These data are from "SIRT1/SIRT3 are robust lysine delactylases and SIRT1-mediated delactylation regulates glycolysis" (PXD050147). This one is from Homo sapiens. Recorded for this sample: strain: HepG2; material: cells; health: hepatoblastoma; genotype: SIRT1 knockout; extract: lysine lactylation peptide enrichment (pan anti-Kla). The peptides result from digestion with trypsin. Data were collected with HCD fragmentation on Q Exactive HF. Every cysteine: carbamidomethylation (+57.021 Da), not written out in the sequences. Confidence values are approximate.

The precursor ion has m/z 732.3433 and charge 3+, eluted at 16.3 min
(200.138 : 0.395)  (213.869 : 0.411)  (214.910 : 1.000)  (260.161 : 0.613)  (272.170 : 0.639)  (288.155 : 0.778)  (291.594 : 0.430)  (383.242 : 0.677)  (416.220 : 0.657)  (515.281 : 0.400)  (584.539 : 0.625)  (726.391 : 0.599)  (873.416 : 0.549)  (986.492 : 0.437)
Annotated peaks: y3 383.242 | y6 726.391 | y7 873.416 | b2 288.155 | b3 416.220 | b4 515.281 | a2 260.161
Assignment: K(lac)SQVNGEAGSYEM(ox)TNQHVK
Chance of being right: 0.40